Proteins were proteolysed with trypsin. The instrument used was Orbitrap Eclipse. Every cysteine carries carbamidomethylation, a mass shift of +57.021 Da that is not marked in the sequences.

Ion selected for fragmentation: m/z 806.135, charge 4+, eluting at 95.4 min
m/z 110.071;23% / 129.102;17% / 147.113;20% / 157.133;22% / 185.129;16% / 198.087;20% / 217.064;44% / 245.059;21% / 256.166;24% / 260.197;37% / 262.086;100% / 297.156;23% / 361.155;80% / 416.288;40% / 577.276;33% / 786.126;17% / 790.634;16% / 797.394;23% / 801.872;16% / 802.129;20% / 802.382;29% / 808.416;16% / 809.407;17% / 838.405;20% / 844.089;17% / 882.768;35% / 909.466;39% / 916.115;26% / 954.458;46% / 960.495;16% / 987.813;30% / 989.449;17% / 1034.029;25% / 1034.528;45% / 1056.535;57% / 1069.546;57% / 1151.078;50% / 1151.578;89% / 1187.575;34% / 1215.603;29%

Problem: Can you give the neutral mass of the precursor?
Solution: Neutral mass: 3220.511 Da; formula: (m/z − 1.00728) × 4.

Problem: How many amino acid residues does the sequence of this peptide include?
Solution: Length: 28 residues.

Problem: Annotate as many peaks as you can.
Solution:
147.113: y1+ +K
260.197: y2+ +L
416.288: y4+ +GV
808.416: y7+ +NYD
909.466: y8+ +T
1056.535: y9+ +F
1187.575: y10+ +M
960.495: y17++
1034.029: y18++ +F
1069.546: y19++ +A
1151.078: y20++ +Y
844.089: y22+++ +TQ
916.115: y24+++ +TD
954.458: y25+++ +D
262.086: b2+ +M(+15.99)N
361.155: b3+ +V
129.102: y1-H2O+
198.087: b2-CH4SO+
245.059: b2-NH3+
297.156: b3-CH4SO+
801.872: prec-NH3++++
157.133: internal IA-CO
185.129: internal IA
110.071: immonium H
802.129: prec-NH3++++ 13C
802.382: prec-NH3++++ 13C2
1034.528: y18++ 13C
1151.578: y20++ 13C

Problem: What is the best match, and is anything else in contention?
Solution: {"M(+15.99)NVDTDTQYAFTRPIAGHMFTNYDGVLK": "secure"}